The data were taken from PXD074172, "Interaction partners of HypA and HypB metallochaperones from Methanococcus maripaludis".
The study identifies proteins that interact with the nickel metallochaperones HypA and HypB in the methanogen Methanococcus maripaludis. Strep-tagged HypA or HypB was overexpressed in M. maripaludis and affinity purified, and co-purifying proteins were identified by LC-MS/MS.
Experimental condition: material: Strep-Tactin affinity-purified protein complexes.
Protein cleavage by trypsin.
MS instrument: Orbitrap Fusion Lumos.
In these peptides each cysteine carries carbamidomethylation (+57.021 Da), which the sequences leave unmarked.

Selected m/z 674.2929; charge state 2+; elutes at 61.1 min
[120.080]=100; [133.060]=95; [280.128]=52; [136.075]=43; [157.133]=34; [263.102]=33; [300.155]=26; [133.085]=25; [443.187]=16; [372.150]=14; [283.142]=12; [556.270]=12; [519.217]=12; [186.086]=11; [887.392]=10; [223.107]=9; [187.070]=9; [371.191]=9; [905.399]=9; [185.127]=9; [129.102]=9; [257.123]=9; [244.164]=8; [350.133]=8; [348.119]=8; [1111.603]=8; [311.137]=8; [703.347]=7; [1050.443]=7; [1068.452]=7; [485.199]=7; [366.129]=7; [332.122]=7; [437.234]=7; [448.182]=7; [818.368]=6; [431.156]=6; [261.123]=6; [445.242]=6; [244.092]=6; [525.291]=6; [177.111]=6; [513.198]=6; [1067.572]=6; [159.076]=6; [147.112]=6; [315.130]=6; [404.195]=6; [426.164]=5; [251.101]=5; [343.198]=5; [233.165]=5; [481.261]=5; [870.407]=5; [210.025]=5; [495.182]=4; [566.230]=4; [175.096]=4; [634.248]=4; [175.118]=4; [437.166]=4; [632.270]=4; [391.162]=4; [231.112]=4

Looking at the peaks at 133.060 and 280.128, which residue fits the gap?
Here the gap is 147.068, a match for phenylalanine (F) with its residue mass of 147.068.

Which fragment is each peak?
120.080 = imm(F); 133.060 = y1; 136.075 = imm(Y); 157.133 = a2; 159.076 = int(DA-CO); 185.127 = b2; 186.086 = int(GQ); 187.070 = int(DA); 223.107 = int(SY-CO); 244.092 = int(DAG); 251.101 = int(SY); 257.123 = int(AGQ); 263.102 = y2-NH3; 280.128 = y2; 283.142 = int(YF-CO); 300.155 = b3; 311.137 = int(YF); 332.122 = int(FDS-H2O); 343.198 = a4; 348.119 = int(DSY-H2O); 350.133 = int(FDS); 366.129 = int(DSY); 371.191 = b4; 372.150 = int(DAGQ); 391.162 = int(QFD); 426.164 = y3-NH3; 443.187 = y3; 448.182 = int(GQFD); 513.198 = y4-NH3; 556.270 = b6; 703.347 = b7; 818.368 = b8; 887.392 = b9-H2O; 905.399 = b9; 1050.443 = b10-H2O; 1068.452 = b10

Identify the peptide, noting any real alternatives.
AIDAGQFDSYFN (secure, 99%)

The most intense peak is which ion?
Assignment for m/z 120.080: imm(F), i.e. the immonium ion of phenylalanine.

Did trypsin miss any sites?
No missed cleavages.

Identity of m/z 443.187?
The peak at m/z 443.187 is the ion y3, which here means the last 3 residues (YFN), charge 1+.